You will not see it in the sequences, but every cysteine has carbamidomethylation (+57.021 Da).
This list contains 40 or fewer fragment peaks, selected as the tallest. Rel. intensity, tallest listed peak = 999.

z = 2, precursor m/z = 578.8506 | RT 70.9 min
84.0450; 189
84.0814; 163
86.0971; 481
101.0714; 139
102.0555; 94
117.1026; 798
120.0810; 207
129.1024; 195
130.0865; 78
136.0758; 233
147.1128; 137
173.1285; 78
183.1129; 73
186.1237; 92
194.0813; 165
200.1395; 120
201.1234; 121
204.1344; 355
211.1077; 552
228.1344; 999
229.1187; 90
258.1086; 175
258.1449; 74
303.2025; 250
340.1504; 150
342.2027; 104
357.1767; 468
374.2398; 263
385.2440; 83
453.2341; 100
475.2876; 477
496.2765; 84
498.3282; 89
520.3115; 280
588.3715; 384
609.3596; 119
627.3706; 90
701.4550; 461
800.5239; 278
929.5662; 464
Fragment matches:
ion	m/z
Imm-E-H2O	84.0450
Imm-K-NH3	84.0814
Imm-L/I	86.0971
Imm-Q	101.0714
Imm-E	102.0555
y1-H2O	129.1024
y1-NH3	130.0865
y1	147.1128
y2-H2O	186.1237
a2	200.1395
int. EV-CO	201.1234
y2	204.1344
b2-NH3	211.1077
b2	228.1344
int. EV	229.1187
int. QE	258.1086
y3	303.2025
b3-NH3	340.1504
int. EVL	342.2027
b3	357.1767
y4	374.2398
int. LTAV	385.2440
y5	475.2876
y10-H2O 2+	520.3115
y6	588.3715
y7	701.4550
y8	800.5239
y9	929.5662
Ranked matches:
  VQEVLLTAVGK - high, 99%
PTMs: none
Intensity explained: 78%
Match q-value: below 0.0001
From protein: Hypoxia up-regulated protein 1 (hyou1, A0A8C4DSY5)
Protein positions: 383-393
Taxon: Dicentrarchus labrax
Precursor neutral mass: 1155.687 Da

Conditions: Sample from Dicentrarchus labrax. Recorded for this sample: material: liver; time: 85 days of feeding. Peptides were produced with trypsin as the protease. Data were collected on Q Exactive.